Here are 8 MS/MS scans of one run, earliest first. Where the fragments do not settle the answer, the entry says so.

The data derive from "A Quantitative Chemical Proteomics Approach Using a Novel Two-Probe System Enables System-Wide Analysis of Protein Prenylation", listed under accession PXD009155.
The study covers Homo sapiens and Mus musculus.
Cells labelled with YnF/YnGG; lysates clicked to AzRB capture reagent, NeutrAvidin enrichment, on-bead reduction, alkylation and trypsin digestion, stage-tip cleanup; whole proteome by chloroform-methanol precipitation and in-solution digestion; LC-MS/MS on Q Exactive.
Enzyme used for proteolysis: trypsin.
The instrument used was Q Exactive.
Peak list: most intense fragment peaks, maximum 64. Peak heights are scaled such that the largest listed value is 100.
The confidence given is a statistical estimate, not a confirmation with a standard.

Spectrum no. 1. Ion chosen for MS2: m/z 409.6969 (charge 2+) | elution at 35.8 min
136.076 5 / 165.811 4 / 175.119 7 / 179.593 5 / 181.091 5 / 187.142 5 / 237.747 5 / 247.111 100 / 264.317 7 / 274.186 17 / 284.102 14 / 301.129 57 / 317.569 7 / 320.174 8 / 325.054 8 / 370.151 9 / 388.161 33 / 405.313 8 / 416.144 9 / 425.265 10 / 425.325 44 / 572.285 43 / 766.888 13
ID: YHSLAPM
Probability: 80%
Competing matches: nothing close
Precursor neutral mass: 817.379 Da
Identified fragments: 136.08 = Y immonium; 247.11 = y2; 301.13 = b2; 370.15 = b3-H2O; 388.16 = b3; 572.29 = b5

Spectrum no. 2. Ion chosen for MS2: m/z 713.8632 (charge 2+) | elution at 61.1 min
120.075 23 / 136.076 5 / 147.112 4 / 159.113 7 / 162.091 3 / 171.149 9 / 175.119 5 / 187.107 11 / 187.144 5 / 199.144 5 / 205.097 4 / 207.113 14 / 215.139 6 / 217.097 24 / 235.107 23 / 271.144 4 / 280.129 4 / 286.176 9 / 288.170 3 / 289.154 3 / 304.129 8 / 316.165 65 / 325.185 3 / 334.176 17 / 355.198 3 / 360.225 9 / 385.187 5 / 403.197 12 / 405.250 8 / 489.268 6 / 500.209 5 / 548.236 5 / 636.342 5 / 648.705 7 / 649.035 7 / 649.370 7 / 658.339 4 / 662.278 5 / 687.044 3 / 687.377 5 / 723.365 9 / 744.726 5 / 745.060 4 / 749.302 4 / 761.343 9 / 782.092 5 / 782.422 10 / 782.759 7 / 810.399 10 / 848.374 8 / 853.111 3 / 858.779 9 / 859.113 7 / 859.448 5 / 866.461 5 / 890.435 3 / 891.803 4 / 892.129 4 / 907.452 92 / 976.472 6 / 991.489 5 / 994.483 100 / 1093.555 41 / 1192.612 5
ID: FSVVSPSSFENVK
Probability: 99%
Competing matches: nothing close
Precursor mass error: -1.5 ppm
Intensity explained: 67%
Precursor neutral mass: 1425.712 Da
Identified fragments: 147.11 = y1; 159.11 = int(SV-CO); 171.15 = int(VV-CO); 187.11 = int(SV); 199.14 = int(VV); 207.11 = a2; 217.10 = b2-H2O; 235.11 = b2; 286.18 = int(SVV); 316.17 = b3-H2O; 334.18 = b3; 360.23 = y3; 489.27 = y4; 548.24 = int(PSSFE); 636.34 = y5; 662.28 = int(PSSFEN); 723.37 = y6; 810.40 = y7; 890.44 = y8-NH3; 907.45 = y8; 976.47 = y9-H2O; 994.48 = y9; 1093.56 = y10; 1192.61 = y11

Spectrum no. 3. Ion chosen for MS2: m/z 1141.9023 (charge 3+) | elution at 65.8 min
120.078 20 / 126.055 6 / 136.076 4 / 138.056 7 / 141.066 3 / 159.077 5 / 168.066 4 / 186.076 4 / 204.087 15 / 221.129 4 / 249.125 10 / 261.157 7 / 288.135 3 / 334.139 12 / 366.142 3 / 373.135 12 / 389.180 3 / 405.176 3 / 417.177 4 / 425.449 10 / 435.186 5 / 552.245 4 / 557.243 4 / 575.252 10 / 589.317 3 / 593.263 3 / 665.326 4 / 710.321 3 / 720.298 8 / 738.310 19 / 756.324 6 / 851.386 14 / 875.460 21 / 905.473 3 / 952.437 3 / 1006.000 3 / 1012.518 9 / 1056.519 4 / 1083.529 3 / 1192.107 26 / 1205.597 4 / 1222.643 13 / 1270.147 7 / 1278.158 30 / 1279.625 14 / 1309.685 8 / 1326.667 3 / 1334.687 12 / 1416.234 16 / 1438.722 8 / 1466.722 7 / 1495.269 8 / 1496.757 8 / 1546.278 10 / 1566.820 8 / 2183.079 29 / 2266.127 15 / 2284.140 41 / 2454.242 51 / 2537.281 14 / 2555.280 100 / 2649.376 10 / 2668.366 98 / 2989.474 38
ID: GEFTGTYITAVTATSN[Deamidated]EIKESPLHGTQNTINK
Probability: 80%
Competing matches: nothing close
Precursor neutral mass: 3422.685 Da
Identified fragments: 120.08 = F immonium; 136.08 = Y immonium; 159.08 = a2; 221.13 = int(FT-CO); 249.13 = int(FT); 261.16 = y2; 334.14 = b3; 417.18 = b4-H2O; 435.19 = b4; 575.25 = b6-H2O; 593.26 = b6; 738.31 = b7-H2O; 756.32 = b7; 851.39 = b8-H2O; 875.46 = y8; 952.44 = b9-H2O; 1006.00 = y18++; 1012.52 = y9; 1056.52 = y19++; 1083.53 = y20-NH3++; 1192.11 = y22++; 1222.64 = y11; 1278.16 = y24++; 1309.69 = y12; 1334.69 = y25++; 1416.23 = y26++; 1438.72 = y13; 1466.72 = y27++; 1495.27 = y28++; 1566.82 = y14; 2183.08 = y20; 2266.13 = y21-H2O; 2284.14 = y21; 2454.24 = y23; 2537.28 = y24-H2O; 2555.28 = y24; 2668.37 = y25; 2989.47 = y28

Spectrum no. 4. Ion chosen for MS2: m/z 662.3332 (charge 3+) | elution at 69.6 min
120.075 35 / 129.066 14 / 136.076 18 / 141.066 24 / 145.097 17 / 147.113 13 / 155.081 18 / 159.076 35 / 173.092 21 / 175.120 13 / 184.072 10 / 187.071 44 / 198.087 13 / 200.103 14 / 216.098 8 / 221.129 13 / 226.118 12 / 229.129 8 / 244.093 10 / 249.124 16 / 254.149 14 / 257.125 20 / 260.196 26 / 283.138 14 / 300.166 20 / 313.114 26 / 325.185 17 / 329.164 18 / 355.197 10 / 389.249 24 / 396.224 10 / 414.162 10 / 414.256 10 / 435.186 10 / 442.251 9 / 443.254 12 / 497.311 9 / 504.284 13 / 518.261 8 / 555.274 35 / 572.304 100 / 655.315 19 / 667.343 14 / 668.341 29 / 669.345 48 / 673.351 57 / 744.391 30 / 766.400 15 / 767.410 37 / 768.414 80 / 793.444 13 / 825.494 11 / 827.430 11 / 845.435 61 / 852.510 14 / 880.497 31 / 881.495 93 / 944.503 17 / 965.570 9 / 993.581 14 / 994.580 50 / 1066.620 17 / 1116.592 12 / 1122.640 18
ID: GEFTGTYITAVTATS[Dehydrated]NEIK
Probability: 50%
Competing matches: GEFTGTYITAVTATSNE[Dehydrated]IK, 35%
The fragments leave the site open.
Precursor neutral mass: 1983.978 Da
Identified fragments for the first candidate: 136.08 = Y immonium; 147.11 = y1; 159.08 = a2; 187.07 = b2; 260.20 = y2; 313.11 = int(S[Dehydrated]NE); 414.16 = int(TS[Dehydrated]NE); 435.19 = b4; 555.27 = y5-NH3; 572.30 = y5; 673.35 = y6; 744.39 = y7; 827.43 = y8-H2O; 845.44 = y8; 944.50 = y9; 1116.59 = y11

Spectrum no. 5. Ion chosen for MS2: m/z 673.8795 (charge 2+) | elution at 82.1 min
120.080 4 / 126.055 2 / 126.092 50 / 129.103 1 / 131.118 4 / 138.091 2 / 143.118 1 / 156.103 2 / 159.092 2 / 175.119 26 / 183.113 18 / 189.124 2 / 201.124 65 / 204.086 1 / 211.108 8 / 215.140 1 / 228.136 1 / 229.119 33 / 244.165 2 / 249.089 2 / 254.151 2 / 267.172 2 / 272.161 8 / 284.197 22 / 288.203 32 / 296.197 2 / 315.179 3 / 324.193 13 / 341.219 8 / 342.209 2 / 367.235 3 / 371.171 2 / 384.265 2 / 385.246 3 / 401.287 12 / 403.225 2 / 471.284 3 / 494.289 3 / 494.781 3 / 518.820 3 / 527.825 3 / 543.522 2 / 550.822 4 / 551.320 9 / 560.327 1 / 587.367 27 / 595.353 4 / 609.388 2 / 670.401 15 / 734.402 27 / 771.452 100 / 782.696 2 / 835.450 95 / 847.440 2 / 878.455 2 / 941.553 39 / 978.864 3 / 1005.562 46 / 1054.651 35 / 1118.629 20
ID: EVLK[Carboxymethyl]TMWLLR
Probability: 70%
Competing matches: nothing close
Precursor neutral mass: 1345.744 Da
Identified fragments: 159.09 = W immonium; 175.12 = y1; 201.12 = a2; 211.11 = b2-H2O; 229.12 = b2; 288.20 = y2; 315.18 = b5++; 324.19 = b3-H2O; 384.27 = y3-NH3; 401.29 = y3; 550.82 = y8-H2O++; 587.37 = y4; 1005.56 = y7

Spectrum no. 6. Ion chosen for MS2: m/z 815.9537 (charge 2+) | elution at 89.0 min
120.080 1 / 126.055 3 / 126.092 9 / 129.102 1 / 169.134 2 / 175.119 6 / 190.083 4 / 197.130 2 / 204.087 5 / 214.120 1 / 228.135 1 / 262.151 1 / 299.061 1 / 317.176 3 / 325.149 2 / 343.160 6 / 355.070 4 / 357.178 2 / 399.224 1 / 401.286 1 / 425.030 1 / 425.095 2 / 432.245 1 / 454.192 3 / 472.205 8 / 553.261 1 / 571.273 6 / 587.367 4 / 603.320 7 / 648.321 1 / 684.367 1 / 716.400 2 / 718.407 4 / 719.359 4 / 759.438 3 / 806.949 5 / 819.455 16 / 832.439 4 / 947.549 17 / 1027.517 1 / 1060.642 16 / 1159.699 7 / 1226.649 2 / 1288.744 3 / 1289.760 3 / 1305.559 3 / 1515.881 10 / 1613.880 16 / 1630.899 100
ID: NGK[Carbamyl]EVLKTMWLLR
Probability: 80%
Competing matches: [Carbamyl]-NGKEVLKTMWLLR, 5%
The fragments leave the site open.
Precursor neutral mass: 1629.893 Da
Identified fragments for the first candidate: 175.12 = y1; 401.29 = y3; 587.37 = y4; 684.37 = b6; 718.41 = y5; 806.95 = prec-H2O++; 819.46 = y6; 947.55 = y7; 1027.52 = b9-NH3; 1060.64 = y8; 1159.70 = y9; 1288.74 = y10

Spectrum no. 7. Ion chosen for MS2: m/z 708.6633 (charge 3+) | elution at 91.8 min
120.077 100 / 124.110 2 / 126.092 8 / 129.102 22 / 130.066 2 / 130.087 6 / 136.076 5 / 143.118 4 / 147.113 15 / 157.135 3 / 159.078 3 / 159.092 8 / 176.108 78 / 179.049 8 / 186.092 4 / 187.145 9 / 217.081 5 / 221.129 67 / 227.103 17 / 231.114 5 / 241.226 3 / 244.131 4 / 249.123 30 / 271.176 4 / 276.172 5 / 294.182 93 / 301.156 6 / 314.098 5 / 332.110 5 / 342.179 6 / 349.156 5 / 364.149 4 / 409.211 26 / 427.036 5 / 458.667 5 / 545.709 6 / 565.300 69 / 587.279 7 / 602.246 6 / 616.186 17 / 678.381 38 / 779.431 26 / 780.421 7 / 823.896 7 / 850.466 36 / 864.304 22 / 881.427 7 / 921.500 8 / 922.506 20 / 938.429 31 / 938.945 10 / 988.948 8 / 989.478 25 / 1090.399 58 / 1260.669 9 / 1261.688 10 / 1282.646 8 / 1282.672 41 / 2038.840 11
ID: FTDDTFDPELAATIGVDFK, carrying a sodium ion in place of a proton (+21.982 Da) at an undetermined site
Probability: 90%
Competing matches: nothing close
Precursor neutral mass: 2122.968 Da
Identified fragments: 129.10 = y1-H2O; 130.09 = y1-NH3; 147.11 = y1; 217.08 = int(TD); 221.13 = a2; 227.10 = int(PE); 231.11 = b2-H2O; 244.13 = int(AAT); 249.12 = b2; 276.17 = y2-H2O; 294.18 = y2; 314.10 = int(TDD-H2O); 332.11 = int(TDD); 364.15 = b3; 409.21 = y3; 565.30 = y5; 678.38 = y6; 779.43 = y7; 850.47 = y8; 864.30 = b7; 921.50 = y9; 938.43 = y17++; 988.95 = y18++; 1090.40 = b9; 1260.67 = y12

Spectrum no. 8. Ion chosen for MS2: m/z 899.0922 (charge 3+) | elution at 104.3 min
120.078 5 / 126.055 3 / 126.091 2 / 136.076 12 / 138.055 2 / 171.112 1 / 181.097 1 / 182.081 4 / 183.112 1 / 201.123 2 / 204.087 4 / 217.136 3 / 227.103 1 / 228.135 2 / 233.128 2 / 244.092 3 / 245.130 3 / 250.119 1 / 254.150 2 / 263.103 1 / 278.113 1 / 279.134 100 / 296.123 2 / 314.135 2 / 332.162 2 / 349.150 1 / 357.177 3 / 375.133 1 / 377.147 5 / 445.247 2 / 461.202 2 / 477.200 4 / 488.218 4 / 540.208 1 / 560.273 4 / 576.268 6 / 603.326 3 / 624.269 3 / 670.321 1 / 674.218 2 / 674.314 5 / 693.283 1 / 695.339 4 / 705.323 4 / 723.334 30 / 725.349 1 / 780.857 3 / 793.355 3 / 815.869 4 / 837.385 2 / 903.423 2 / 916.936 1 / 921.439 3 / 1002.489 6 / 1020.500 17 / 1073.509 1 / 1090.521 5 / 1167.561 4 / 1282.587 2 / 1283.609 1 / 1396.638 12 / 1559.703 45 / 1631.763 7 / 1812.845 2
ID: FPSEYVPTVFDNYAVTVMIGGEPY
Probability: 99%
Competing matches: nothing close
Precursor mass error: -0.6 ppm
Intensity explained: 85%
Precursor neutral mass: 2694.255 Da
Identified fragments: 120.08 = F immonium; 136.08 = Y immonium; 171.11 = int(AV); 182.08 = y1; 183.11 = int(TV-H2O); 201.12 = int(TV); 217.14 = a2; 227.10 = int(EP); 228.14 = int(IGG); 244.09 = int(GGE); 245.13 = b2; 250.12 = int(NY-CO); 263.10 = int(FD); 278.11 = int(NY); 279.13 = y2; 296.12 = int(PSE-H2O); 314.14 = int(PSE); 332.16 = b3; 349.15 = int(NYA); 357.18 = int(IGGE); 377.15 = int(FDN); 445.25 = int(PTVF); 461.20 = b4; 477.20 = int(PSEY); 540.21 = int(FDNY); 560.27 = int(PTVFD); 576.27 = int(PSEYV); 624.27 = b5; 674.31 = int(PTVFDN); 695.34 = a6; 705.32 = b6-H2O; 723.33 = b6; 903.42 = b8-H2O; 921.44 = b8; 1002.49 = b9-H2O; 1020.50 = b9; 1167.56 = b10; 1282.59 = b11; 1396.64 = b12; 1559.70 = b13; 1812.85 = b16-H2O